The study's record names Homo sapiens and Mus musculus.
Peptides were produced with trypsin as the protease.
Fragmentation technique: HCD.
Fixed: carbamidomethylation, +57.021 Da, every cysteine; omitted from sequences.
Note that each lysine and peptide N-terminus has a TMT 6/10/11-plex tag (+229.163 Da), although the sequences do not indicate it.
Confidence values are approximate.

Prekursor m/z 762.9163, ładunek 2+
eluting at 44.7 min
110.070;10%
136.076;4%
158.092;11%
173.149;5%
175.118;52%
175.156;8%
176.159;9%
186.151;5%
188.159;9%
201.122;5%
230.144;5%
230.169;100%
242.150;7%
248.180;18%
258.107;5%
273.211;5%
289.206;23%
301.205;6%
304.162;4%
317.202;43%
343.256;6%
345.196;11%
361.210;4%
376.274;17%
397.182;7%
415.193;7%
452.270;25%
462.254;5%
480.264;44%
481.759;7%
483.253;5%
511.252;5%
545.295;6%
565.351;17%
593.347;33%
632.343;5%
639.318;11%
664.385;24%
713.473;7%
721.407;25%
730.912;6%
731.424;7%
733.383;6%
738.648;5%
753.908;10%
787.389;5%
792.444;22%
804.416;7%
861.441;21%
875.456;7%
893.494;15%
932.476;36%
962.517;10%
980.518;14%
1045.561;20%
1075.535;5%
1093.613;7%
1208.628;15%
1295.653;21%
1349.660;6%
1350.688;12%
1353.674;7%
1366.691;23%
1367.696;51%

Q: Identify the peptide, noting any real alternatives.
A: SYIAGATSLQER (99%)

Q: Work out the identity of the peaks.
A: 136.076 is imm. Y, 158.092 is y1-NH3, 175.118 is y1, 201.122 is SL internal, 230.169 is whole tag, 242.150 is LQ internal, 258.107 is QE internal, 289.206 is a1, 304.162 is y2, 317.202 is b1, 415.193 is y3-NH3, 452.270 is a2, 462.254 is b2-H2O, 480.264 is b2, 545.295 is y4, 565.351 is a3, 593.347 is b3, 632.343 is y5, 664.385 is b4, 721.407 is b5, 733.383 is y6, 753.908 is prec-H2O²⁺, 787.389 is y7-NH3, 792.444 is b6, 804.416 is y7, 861.441 is y8, 893.494 is b7, 932.476 is y9, 962.517 is b8-H2O, 980.518 is b8, 1045.561 is y10, 1093.613 is b9, 1208.628 is y11, 1350.688 is b11

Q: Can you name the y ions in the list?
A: y1, y2, y4, y5, y6, y7, y8, y9, y10 and y11.

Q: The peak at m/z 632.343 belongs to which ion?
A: Identity of m/z 632.343: y5 - the last 5 residues (SLQER), charge 1+.